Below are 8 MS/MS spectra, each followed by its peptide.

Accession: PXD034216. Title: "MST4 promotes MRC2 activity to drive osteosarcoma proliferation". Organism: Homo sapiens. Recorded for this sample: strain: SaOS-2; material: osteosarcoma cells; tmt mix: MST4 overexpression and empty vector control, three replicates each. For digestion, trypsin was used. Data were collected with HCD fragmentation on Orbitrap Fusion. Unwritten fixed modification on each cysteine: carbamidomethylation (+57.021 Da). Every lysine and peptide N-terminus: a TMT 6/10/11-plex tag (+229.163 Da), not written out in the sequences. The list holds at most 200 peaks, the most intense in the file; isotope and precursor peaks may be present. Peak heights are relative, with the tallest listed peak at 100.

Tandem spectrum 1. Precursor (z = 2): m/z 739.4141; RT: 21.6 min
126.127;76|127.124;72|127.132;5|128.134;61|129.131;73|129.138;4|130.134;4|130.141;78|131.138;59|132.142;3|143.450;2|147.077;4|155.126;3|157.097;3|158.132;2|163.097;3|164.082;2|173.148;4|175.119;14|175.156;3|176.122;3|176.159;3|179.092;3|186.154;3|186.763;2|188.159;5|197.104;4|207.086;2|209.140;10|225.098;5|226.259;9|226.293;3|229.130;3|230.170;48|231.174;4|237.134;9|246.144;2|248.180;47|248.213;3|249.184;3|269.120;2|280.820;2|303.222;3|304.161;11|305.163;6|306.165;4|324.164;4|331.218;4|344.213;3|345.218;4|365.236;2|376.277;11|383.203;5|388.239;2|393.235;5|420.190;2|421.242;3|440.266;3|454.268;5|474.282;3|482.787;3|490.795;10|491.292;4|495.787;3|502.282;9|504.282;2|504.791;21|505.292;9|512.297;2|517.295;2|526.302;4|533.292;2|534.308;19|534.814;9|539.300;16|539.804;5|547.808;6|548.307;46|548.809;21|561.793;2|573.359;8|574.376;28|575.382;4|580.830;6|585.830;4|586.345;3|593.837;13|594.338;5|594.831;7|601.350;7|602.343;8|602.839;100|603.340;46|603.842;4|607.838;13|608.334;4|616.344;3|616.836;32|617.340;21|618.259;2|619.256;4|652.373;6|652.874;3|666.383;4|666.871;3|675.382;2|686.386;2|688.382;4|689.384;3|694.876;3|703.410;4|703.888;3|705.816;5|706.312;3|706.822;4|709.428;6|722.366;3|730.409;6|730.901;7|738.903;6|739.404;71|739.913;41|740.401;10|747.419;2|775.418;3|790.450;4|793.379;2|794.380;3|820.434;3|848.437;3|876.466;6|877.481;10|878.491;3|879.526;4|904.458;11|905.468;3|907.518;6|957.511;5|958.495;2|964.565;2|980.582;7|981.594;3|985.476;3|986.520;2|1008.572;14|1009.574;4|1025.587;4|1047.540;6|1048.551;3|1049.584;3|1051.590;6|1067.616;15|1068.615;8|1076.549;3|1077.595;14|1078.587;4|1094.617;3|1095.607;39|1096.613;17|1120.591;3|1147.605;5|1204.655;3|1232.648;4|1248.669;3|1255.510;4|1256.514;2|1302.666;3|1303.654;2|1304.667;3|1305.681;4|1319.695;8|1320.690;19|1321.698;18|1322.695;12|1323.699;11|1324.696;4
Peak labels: 376.277 y1 | 574.376 y3 | 790.450 y5 | 877.481 y6 | 1147.605 y9 | 331.218 b1 | 388.239 b2 | 502.282 b3 | 601.350 b4 | 688.382 b5 | 775.418 b6 | 904.458 b7 | 686.386 y4-NH3 | 303.222 a1 | 474.282 a3 | 573.359 a4 | 747.419 a6 | 876.466 a7 | 730.409 precursor-H2O++ | 730.901 precursor-NH3++ | 230.170 intact tag | 126.127 tag reporter | 127.124 tag reporter | 127.132 tag reporter | 128.134 tag reporter | 129.131 tag reporter | 129.138 tag reporter | 130.134 tag reporter | 130.141 tag reporter | 131.138 tag reporter | 132.142 tag reporter iso1 | 231.174 intact tag iso1 | 575.382 y3 iso1 | 689.384 b5 iso1 | 878.491 y6 iso1 | 905.468 b7 iso1
Match: TGNVSSEPTK
Estimated confidence: good, 90%
PTMs: only the fixed ones
Elemental formula: C57[13C]8H110N14[15N]2O22
Cleavages seen: 8 of 9
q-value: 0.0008
Protein: HMG box transcription factor BBX (BBX, Q8WY36)
Measured neutral mass: 1476.814 Da

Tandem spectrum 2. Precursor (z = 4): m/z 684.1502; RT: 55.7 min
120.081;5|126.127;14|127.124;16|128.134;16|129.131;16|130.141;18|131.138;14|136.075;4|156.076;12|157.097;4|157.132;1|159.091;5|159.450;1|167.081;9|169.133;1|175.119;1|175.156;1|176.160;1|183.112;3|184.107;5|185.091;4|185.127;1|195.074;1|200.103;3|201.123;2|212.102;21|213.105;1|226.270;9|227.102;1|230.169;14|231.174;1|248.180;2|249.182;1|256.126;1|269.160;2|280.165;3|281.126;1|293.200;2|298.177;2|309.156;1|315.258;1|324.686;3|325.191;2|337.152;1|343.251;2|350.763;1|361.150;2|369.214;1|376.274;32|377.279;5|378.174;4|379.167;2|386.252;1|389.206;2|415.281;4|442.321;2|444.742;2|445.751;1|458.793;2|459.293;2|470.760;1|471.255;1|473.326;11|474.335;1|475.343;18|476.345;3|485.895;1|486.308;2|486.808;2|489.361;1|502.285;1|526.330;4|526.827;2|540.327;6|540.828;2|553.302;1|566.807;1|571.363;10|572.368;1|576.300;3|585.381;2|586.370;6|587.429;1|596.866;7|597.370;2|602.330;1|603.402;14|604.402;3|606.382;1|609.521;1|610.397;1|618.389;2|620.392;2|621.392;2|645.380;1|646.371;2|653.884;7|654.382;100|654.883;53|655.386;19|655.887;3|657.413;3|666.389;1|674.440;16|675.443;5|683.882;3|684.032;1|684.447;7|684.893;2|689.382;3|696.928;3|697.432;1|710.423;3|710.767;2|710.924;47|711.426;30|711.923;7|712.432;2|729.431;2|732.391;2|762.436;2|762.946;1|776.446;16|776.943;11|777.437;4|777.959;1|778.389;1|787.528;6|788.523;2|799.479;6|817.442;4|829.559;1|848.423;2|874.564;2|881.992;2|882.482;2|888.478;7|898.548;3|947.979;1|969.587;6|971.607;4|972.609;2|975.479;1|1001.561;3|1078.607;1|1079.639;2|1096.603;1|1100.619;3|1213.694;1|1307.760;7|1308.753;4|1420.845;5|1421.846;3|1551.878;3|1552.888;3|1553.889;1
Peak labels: 376.274 y1 | 475.343 y2 | 603.402 y3 | 674.440 y4 | 787.528 y5 | 874.564 y6 | 971.607 y7 | 486.308 y7++ | 587.429 b1 | 350.763 b2++ | 829.559 b3 | 415.281 b3++ | 458.793 b4++ | 1079.639 b5 | 540.327 b5++ | 596.866 b6++ | 1307.760 b7 | 654.382 b7++ | 1420.845 b8 | 710.924 b8++ | 1551.878 b9 | 776.446 b9++ | 881.992 b11++ | 586.370 y3-NH3 | 657.413 y4-NH3 | 645.380 b7-H2O++ | 157.097 internal PS-CO | 157.132 internal LA-CO | 167.081 internal PS-H2O | 183.112 internal SL-H2O | 184.107 internal PN-CO | 185.091 internal PS | 185.127 internal LA | 200.103 internal AQ | 201.123 internal SL | 212.102 internal PN | 280.165 internal PSL-H2O | 298.177 internal PSL | 309.156 internal PNP | 369.214 internal PSLA | 136.075 Imm-Y | 230.169 intact tag | 126.127 tag reporter | 127.124 tag reporter | 128.134 tag reporter | 129.131 tag reporter | 130.141 tag reporter | 131.138 tag reporter | 213.105 internal PN iso1 | 231.174 intact tag iso1 | 377.279 y1 iso1 | 459.293 b4++ iso1 | 476.345 y2 iso1 | 486.808 y7++ iso1 | 540.828 b5++ iso1 | 597.370 b6++ iso1 | 604.402 y3 iso1 | 654.883 b7++ iso1 | 655.386 b7++ iso2 | 655.887 b7++ iso3 | 675.443 y4 iso1 | 711.426 b8++ iso1 | 711.923 b8++ iso2 | 776.943 b9++ iso1 | 972.609 y7 iso1 | 1308.753 b7 iso1 | 1421.846 b8 iso1 | 1552.888 b9 iso1 | 1553.889 b9 iso2
Match: KLESYLDLMPNPSLAQVK
Estimated confidence: firm, 99%
PTMs: only the fixed ones
Elemental formula: C116[13C]12H212N25[15N]3O34S
Cleavages seen: 16 of 17
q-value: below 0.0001
Protein: HAUS augmin-like complex subunit 1 (HAUS1, Q96CS2)
Measured neutral mass: 2732.572 Da

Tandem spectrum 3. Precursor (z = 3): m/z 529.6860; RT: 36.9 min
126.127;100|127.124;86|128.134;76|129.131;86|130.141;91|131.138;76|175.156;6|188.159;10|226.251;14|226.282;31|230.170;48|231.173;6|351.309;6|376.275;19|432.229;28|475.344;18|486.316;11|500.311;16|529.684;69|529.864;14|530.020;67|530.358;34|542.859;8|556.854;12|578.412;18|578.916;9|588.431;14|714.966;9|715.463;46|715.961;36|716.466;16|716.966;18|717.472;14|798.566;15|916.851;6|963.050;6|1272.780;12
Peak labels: 376.275 y1 | 475.344 y2 | 588.431 y3 | 798.566 y5 | 578.412 y6++ | 432.229 b2 | 500.311 b5++ | 556.854 b6++ | 529.684 precursor+++ | 230.170 intact tag | 126.127 tag reporter | 127.124 tag reporter | 128.134 tag reporter | 129.131 tag reporter | 130.141 tag reporter | 131.138 tag reporter | 231.173 intact tag iso1 | 530.020 precursor+++ iso1 | 530.358 precursor+++ iso2 | 578.916 y6++ iso1
Match: SDKPLLVK
Estimated confidence: firm, 99%
PTMs: only the fixed ones
Elemental formula: C65[13C]12H134N13[15N]3O18
Cleavages seen: 5 of 7
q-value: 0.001
Protein: Nucleolar protein 10 (NOL10, Q9BSC4)
Measured neutral mass: 1586.036 Da

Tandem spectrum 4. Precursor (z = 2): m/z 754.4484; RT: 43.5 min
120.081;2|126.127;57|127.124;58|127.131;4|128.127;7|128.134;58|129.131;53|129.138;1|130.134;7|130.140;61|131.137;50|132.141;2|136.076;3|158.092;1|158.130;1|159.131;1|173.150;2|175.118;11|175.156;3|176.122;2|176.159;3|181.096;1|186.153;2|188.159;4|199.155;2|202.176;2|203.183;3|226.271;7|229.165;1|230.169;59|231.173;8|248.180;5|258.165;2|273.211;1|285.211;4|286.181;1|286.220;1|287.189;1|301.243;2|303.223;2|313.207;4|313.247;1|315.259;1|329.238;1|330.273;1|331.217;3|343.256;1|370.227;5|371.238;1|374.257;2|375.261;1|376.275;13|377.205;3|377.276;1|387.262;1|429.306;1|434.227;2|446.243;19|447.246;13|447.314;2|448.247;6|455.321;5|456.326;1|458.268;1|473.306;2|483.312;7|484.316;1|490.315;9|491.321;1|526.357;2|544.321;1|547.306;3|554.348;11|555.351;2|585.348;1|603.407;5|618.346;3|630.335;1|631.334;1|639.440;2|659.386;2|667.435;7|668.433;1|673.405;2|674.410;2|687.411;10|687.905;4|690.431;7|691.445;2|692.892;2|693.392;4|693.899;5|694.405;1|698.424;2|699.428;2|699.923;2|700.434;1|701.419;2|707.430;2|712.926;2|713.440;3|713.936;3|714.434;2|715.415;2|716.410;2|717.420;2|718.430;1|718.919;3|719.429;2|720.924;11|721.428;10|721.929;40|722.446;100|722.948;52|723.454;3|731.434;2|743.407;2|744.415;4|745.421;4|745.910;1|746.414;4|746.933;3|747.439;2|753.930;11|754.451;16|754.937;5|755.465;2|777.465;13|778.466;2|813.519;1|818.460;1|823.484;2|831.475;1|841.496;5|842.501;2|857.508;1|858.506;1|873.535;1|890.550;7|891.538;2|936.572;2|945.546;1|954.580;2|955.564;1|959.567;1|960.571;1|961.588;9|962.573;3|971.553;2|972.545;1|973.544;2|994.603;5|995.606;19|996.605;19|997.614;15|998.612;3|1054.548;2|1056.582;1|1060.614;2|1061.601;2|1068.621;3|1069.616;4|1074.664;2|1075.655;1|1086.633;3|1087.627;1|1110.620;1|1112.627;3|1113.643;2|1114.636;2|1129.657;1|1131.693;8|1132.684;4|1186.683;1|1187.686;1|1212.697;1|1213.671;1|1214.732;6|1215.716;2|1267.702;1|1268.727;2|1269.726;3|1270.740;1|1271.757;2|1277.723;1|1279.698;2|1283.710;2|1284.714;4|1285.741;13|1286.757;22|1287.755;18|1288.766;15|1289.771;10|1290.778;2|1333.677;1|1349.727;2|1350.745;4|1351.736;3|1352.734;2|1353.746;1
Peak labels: 376.275 y1 | 490.315 y2 | 603.407 y3 | 690.431 y4 | 777.465 y5 | 890.550 y6 | 961.588 y7 | 1074.664 y8 | 1131.693 y9 | 377.205 b1 | 434.227 b2 | 547.306 b3 | 618.346 b4 | 731.434 b5 | 818.460 b6 | 673.405 y4-NH3 | 873.535 y6-NH3 | 370.227 b2-CH4SO | 483.312 b3-CH4SO | 554.348 b4-CH4SO | 667.435 b5-CH4SO | 841.496 b7-CH4SO | 954.580 b8-CH4SO | 1068.621 b9-CH4SO | 722.446 precursor-CH4SO++ | 754.451 precursor++ | 230.169 intact tag | 126.127 tag reporter | 127.124 tag reporter | 127.131 tag reporter | 128.127 tag reporter | 128.134 tag reporter | 129.131 tag reporter | 129.138 tag reporter | 130.134 tag reporter | 130.140 tag reporter | 131.137 tag reporter | 132.141 tag reporter iso1 | 231.173 intact tag iso1 | 377.276 y1 iso1 | 484.316 b3-CH4SO iso1 | 491.321 y2 iso1 | 555.351 b4-CH4SO iso1 | 668.433 b5-CH4SO iso1 | 674.410 y4-NH3 iso1 | 722.948 precursor-CH4SO++ iso1 | 723.454 precursor-CH4SO++ iso2 | 778.466 y5 iso1 | 842.501 b7-CH4SO iso1 | 1069.616 b9-CH4SO iso1
Match: M(ox)GLALSSLNK
Estimated confidence: good, 90%
PTMs: oxidation on M1
Elemental formula: C60[13C]8H120N14[15N]2O19S
Cleavages seen: 9 of 9
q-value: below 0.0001
Protein: Small glutamine-rich tetratricopeptide repeat-containing protein alpha (SGTA, O43765)
Measured neutral mass: 1506.882 Da

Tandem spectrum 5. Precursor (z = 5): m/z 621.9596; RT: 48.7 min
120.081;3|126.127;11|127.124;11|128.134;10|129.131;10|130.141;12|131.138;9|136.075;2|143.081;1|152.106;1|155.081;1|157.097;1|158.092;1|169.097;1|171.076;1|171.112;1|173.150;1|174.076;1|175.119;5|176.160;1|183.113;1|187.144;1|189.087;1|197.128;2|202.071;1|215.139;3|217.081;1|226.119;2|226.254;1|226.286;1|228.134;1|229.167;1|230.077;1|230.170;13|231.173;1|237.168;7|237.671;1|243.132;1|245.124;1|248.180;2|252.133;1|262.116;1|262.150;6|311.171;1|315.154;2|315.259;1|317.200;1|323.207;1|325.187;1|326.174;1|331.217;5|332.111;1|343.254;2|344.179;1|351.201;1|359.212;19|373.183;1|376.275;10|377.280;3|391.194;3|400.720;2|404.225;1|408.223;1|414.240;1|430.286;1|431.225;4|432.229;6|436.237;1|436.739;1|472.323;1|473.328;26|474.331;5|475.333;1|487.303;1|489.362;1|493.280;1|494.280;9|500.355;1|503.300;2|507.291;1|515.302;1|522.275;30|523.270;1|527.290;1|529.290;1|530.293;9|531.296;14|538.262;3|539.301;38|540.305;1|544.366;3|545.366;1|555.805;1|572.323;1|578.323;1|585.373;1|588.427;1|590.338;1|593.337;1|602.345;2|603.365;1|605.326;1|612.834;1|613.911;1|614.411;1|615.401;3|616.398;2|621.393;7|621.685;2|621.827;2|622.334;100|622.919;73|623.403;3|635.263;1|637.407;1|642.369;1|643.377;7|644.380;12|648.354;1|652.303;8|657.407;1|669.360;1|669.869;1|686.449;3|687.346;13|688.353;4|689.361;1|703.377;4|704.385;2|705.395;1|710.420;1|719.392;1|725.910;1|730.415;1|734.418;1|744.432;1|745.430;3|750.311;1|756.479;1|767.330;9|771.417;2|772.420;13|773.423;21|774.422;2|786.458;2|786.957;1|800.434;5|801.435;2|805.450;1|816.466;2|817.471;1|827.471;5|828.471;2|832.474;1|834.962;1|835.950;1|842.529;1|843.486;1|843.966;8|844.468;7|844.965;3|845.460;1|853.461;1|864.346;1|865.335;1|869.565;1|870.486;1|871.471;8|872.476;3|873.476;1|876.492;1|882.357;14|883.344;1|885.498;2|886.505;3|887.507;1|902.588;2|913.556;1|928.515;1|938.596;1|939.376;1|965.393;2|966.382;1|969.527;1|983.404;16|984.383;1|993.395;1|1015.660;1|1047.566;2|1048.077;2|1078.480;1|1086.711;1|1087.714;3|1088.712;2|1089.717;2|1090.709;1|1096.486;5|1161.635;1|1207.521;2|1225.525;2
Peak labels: 376.275 y1 | 473.328 y2 | 237.168 y2++ | 544.366 y3 | 615.401 y4 | 842.529 y7 | 331.217 b1 | 515.302 b3 | 572.323 b4 | 687.346 b5 | 800.434 b6 | 871.471 b7 | 786.458 b11++ | 843.966 b12++ | 969.527 b15++ | 853.461 b7-H2O | 834.962 b12-H2O++ | 487.303 a3 | 228.134 internal GVA | 252.133 internal PPG | 311.171 internal PGVG | 344.179 internal ITE | 351.201 internal PPGV | 408.223 internal PPGVG | 507.291 internal PPGVGV | 703.377 internal TEKD | 230.170 intact tag | 126.127 tag reporter | 127.124 tag reporter | 128.134 tag reporter | 129.131 tag reporter | 130.141 tag reporter | 131.138 tag reporter | 231.173 intact tag iso1 | 237.671 y2++ iso1 | 377.280 y1 iso1 | 474.331 y2 iso1 | 475.333 y2 iso2 | 545.366 y3 iso1 | 688.353 b5 iso1 | 689.361 b5 iso2 | 704.385 internal TEKD iso1 | 705.395 internal TEKD iso2 | 786.957 b11++ iso1 | 801.435 b6 iso1 | 844.468 b12++ iso1 | 844.965 b12++ iso2 | 845.460 b12++ iso3 | 872.476 b7 iso1 | 873.476 b7 iso2
Match: TPSGDLAITEKDPPGVGVAGVAAAPK
Estimated confidence: firm, 99%
PTMs: only the fixed ones
Elemental formula: C130[13C]12H236N31[15N]3O42
Cleavages seen: 14 of 25
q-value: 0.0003
Protein: Tyrosine-protein kinase ABL2 (ABL2, P42684)
Measured neutral mass: 3104.762 Da

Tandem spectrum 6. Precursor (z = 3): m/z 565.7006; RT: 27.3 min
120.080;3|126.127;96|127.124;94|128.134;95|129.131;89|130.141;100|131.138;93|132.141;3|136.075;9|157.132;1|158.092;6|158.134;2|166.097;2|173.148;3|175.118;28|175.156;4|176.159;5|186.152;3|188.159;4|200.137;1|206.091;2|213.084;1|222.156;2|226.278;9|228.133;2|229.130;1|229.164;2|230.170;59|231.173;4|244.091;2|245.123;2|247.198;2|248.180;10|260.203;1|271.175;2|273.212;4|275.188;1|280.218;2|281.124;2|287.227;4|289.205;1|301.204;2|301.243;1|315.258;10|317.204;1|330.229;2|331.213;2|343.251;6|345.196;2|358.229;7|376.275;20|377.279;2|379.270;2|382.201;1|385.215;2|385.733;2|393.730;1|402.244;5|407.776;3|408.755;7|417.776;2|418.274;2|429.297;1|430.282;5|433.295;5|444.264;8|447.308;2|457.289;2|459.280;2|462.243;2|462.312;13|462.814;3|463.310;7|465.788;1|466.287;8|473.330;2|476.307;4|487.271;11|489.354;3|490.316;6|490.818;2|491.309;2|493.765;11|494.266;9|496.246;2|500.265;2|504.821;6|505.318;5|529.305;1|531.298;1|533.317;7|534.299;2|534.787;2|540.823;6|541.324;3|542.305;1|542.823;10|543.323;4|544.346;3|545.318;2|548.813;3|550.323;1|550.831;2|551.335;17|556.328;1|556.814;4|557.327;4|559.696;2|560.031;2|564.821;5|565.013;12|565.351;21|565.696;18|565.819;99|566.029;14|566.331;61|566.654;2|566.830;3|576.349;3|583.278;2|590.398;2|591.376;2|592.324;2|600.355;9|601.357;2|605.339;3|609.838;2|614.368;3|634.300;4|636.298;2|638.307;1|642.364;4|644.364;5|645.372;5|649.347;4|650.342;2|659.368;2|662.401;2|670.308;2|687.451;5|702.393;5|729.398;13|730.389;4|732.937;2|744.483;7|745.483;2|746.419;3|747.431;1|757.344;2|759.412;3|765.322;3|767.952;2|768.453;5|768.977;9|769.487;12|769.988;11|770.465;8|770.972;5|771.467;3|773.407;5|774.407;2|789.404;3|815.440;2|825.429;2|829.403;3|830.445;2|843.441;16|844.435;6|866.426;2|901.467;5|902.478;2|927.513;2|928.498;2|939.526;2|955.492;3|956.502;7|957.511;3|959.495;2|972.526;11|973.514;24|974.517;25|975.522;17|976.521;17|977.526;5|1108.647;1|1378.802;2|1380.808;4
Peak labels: 376.275 y1 | 489.354 y2 | 590.398 y3 | 687.451 y4 | 744.483 y5 | 1108.647 y9 | 379.270 b3++ | 407.776 b4++ | 476.307 b5++ | 504.821 b6++ | 544.346 b7-H2O++ | 559.696 precursor-H2O+++ | 565.696 precursor+++ | 230.170 intact tag | 126.127 tag reporter | 127.124 tag reporter | 128.134 tag reporter | 129.131 tag reporter | 130.141 tag reporter | 131.138 tag reporter | 132.141 tag reporter iso1 | 231.173 intact tag iso1 | 377.279 y1 iso1 | 560.031 precursor-H2O+++ iso1 | 566.029 precursor+++ iso1 | 745.483 y5 iso1
Match: KIGGHGPTLK
Estimated confidence: good, 90%
PTMs: only the fixed ones
Elemental formula: C69[13C]12H138N17[15N]3O18
Cleavages seen: 8 of 9
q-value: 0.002
Protein: Thioredoxin reductase 1, cytoplasmic (TXNRD1, Q16881)
Measured neutral mass: 1694.080 Da

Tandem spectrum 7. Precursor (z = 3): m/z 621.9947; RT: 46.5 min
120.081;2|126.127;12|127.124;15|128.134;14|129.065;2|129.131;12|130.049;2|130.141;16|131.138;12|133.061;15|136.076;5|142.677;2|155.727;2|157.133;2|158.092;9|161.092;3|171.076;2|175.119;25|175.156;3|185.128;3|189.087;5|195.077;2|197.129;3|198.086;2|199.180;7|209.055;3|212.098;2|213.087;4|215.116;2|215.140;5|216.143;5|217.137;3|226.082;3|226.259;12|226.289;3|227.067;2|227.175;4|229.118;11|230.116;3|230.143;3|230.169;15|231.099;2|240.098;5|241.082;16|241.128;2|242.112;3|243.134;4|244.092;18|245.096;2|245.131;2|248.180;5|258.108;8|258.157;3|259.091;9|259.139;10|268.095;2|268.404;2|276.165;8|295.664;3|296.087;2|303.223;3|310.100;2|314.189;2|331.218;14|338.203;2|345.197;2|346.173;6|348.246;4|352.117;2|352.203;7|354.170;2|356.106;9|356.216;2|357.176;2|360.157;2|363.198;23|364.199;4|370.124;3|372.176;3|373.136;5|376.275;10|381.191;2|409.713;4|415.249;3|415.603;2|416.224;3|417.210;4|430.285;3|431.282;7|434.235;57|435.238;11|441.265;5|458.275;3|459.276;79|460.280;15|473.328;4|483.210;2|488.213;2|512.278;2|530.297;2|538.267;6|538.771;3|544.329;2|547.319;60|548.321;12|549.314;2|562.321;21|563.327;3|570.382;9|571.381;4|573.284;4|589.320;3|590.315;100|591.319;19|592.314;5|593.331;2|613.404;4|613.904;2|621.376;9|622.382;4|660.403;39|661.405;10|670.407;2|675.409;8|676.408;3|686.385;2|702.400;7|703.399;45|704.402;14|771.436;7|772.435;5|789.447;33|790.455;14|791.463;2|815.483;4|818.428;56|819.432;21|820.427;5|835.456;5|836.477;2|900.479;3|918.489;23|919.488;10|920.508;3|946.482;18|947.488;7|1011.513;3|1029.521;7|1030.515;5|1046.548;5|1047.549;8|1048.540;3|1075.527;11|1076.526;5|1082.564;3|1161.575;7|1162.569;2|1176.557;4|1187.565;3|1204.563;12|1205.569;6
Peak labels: 175.119 y1 | 276.165 y2 | 363.198 y3 | 434.235 y4 | 547.319 y5 | 660.403 y6 | 789.447 y7 | 918.489 y8 | 1046.548 y9 | 1161.575 y10 | 331.218 b1 | 459.276 b2 | 590.315 b3 | 703.399 b4 | 818.428 b5 | 946.482 b6 | 1075.527 b7 | 1204.563 b8 | 158.092 y1-NH3 | 258.157 y2-H2O | 259.139 y2-NH3 | 346.173 y3-NH3 | 416.224 y4-H2O | 417.210 y4-NH3 | 530.297 y5-NH3 | 771.436 y7-H2O | 900.479 y8-H2O | 1029.521 y9-NH3 | 441.265 b2-H2O | 573.284 b3-NH3 | 303.223 a1 | 431.282 a2 | 562.321 a3 | 675.409 a4 | 157.133 internal LA-CO | 161.092 internal ST-CO | 171.076 internal ST-H2O | 185.128 internal LA | 189.087 internal ST | 199.180 internal LL-CO | 215.140 internal EL-CO | 217.137 internal ML-CO | 227.175 internal LL | 229.118 internal LD | 231.099 internal EE-CO | 240.098 internal QE-H2O | 241.082 internal EE-H2O | 243.134 internal EL | 244.092 internal DQ | 245.131 internal ML | 258.108 internal QE | 259.091 internal EE | 356.216 internal ELL | 357.176 internal LDQ | 360.157 internal MLD | 372.176 internal EEL | 373.136 internal DQE | 488.213 internal QMLD | 230.169 intact tag | 126.127 tag reporter | 127.124 tag reporter | 128.134 tag reporter | 129.131 tag reporter | 130.141 tag reporter | 131.138 tag reporter | 245.096 internal DQ iso1 | 364.199 y3 iso1 | 435.238 y4 iso1 | 460.280 b2 iso1 | 548.321 y5 iso1 | 563.327 a3 iso1 | 591.319 b3 iso1 | 661.405 y6 iso1 | 676.408 a4 iso1 | 704.402 b4 iso1 | 772.435 y7-H2O iso1 | 790.455 y7 iso1 | 791.463 y7 iso2 | 819.432 b5 iso1 | 919.488 y8 iso1 | 947.488 b6 iso1 | 1030.515 y9-NH3 iso1 | 1076.526 b7 iso1 | 1162.569 y10 iso1 | 1205.569 b8 iso1
Match: TQMLDQEELLASTR
Estimated confidence: firm, 99%
PTMs: only the fixed ones
Elemental formula: C75[13C]4H135N20[15N]O28S
Cleavages seen: 13 of 13
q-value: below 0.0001
Protein: Kinesin-1 heavy chain (KIF5B, P33176)
Measured neutral mass: 1862.962 Da

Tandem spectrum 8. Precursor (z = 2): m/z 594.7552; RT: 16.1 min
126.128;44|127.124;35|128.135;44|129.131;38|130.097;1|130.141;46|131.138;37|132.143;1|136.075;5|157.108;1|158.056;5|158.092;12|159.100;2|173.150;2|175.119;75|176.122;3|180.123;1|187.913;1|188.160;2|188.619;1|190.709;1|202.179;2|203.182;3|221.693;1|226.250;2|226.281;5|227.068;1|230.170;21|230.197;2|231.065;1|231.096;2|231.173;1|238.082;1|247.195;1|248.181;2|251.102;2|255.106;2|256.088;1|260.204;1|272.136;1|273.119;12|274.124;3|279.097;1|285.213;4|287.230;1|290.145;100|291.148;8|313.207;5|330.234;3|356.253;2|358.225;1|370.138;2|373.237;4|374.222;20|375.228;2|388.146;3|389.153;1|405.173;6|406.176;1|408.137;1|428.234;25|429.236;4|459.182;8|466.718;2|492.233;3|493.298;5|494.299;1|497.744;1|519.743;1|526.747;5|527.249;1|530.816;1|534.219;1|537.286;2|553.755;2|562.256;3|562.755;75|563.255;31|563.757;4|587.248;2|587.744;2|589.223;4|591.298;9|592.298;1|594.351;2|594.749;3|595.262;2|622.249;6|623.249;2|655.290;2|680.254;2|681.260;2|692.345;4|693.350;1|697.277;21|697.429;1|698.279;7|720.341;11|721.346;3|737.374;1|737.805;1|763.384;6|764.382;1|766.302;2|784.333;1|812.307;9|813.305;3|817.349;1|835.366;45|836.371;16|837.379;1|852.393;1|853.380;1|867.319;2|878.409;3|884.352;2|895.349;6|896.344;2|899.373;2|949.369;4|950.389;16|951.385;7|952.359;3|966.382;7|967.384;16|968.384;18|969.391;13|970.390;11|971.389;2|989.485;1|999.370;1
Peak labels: 175.119 y1 | 290.145 y2 | 405.173 y3 | 534.219 y4 | 697.277 y5 | 812.307 y6 | 492.233 b2 | 655.290 b3 | 784.333 b4 | 899.373 b5 | 157.108 y1-H2O | 158.092 y1-NH3 | 272.136 y2-H2O | 273.119 y2-NH3 | 388.146 y3-NH3 | 680.254 y5-NH3 | 428.234 b2-CH4SO | 591.298 b3-CH4SO | 720.341 b4-CH4SO | 835.366 b5-CH4SO | 950.389 b6-CH4SO | 562.755 precursor-CH4SO++ | 408.137 internal DYE | 136.075 Imm-Y | 230.170 intact tag | 126.128 tag reporter | 127.124 tag reporter | 128.135 tag reporter | 129.131 tag reporter | 130.141 tag reporter | 131.138 tag reporter | 132.143 tag reporter iso1 | 176.122 y1 iso1 | 274.124 y2-NH3 iso1 | 291.148 y2 iso1 | 406.176 y3 iso1 | 429.236 b2-CH4SO iso1 | 563.255 precursor-CH4SO++ iso1 | 563.757 precursor-CH4SO++ iso2 | 592.298 b3-CH4SO iso1 | 698.279 y5 iso1 | 721.346 b4-CH4SO iso1 | 813.305 y6 iso1 | 836.371 b5-CH4SO iso1 | 837.379 b5-CH4SO iso2 | 951.385 b6-CH4SO iso1
Match: M(ox)DYEDDR
Estimated confidence: firm, 99%
PTMs: oxidation on M1
Elemental formula: C45[13C]4H74N11[15N]O20S
Cleavages seen: 6 of 6
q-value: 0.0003
Protein: Matrin-3 (MATR3, P43243)
Measured neutral mass: 1187.496 Da